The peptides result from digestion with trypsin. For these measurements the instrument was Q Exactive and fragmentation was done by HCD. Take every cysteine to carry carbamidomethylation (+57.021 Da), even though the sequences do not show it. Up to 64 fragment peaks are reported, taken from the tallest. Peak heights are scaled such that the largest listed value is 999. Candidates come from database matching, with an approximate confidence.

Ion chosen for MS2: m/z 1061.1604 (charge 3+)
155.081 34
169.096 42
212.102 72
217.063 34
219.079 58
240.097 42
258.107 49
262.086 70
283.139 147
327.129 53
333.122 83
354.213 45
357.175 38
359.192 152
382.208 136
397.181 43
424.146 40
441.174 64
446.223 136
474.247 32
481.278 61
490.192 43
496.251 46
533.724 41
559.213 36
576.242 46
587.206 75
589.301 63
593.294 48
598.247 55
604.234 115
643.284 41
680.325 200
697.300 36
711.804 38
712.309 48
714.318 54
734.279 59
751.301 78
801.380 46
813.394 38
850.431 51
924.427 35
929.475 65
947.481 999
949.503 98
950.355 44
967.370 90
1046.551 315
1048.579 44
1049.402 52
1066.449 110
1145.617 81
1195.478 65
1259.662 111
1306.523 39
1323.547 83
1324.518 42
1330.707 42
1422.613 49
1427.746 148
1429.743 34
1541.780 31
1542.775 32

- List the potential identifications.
  NPDNYFSEVEQVAM(ox)NPANVVPGISFSPDK (0.99)

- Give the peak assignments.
  155.081 int(PG), 169.096 int(PA), 212.102 b2, 219.079 int(AM(ox)), 240.097 int(EQ-H2O), 258.107 int(EQ), 262.086 int(M(ox)N), 283.139 int(NPA), 327.129 b3, 333.122 int(AM(ox)N), 357.175 int(VEQ), 359.192 y3, 382.208 int(PANV), 397.181 int(NPAN), 424.146 b4-NH3, 441.174 b4, 446.223 y4, 474.247 y9++, 481.278 int(PANVV), 490.192 int(PDNY), 576.242 a5, 587.206 b5-NH3, 589.301 int(PGISFS), 593.294 y5, 604.234 b5, 680.325 y6, 734.279 b6-NH3, 751.301 b6, 850.431 y8, 929.475 y9-H2O, 947.481 y9, 950.355 b8-NH3, 967.370 b8, 1046.551 y10, 1066.449 b9, 1145.617 y11, 1195.478 b10, 1259.662 y12, 1306.523 b11-NH3, 1323.547 b11, 1330.707 y13, 1422.613 b12, 1427.746 y14, 1541.780 y15, 1542.775 y15 isotope

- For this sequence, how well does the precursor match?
  Expected m/z 1061.1643; deviation -3.7 ppm.